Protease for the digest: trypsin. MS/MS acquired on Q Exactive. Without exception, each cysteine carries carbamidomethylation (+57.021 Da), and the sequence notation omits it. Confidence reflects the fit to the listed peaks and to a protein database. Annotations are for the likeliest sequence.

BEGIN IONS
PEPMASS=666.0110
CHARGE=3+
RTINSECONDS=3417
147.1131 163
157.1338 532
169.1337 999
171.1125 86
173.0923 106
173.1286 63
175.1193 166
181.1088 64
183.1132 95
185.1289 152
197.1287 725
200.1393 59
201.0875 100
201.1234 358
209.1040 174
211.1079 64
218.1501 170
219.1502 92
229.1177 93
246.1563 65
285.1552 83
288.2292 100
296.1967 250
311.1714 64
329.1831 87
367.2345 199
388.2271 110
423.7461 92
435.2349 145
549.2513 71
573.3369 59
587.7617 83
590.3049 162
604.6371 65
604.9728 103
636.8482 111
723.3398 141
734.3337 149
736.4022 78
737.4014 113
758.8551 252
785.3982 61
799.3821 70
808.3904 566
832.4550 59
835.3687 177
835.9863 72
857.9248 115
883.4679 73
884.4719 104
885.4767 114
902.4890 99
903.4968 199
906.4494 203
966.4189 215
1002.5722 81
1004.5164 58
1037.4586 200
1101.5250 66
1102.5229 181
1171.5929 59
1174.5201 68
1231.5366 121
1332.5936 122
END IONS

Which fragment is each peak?
147.1131 -> y1 | 218.1501 -> y2 | 549.2513 -> y5 | 734.3337 -> y7 | 966.4189 -> y9 | 1037.4586 -> y10 | 1174.5201 -> y11 | 587.7617 -> y11(2+) | 1231.5366 -> y12 | 1332.5936 -> y13 | 723.3398 -> y14(2+) | 758.8551 -> y15(2+) | 808.3904 -> y16(2+) | 857.9248 -> y17(2+) | 906.4494 -> y18(2+) | 604.6371 -> y18(3+) | 185.1289 -> b2 | 200.1393 -> y2-H2O | 201.1234 -> y2-NH3 | 329.1831 -> y3-H2O | 799.3821 -> y16-H2O(2+) | 157.1338 -> a2 | 169.1337 -> internal PV-CO | 171.1125 -> internal VA | 173.0923 -> internal EA-CO | 181.1088 -> internal HA-CO | 197.1287 -> internal PV | 201.0875 -> internal EA | 209.1040 -> internal HA | 296.1967 -> internal PVV | 367.2345 -> internal PVVA | 604.9728 -> y18(3+) M+1

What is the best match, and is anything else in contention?
#1 AIPVVALTGHAMTGQSDEAK (prob. 0.99)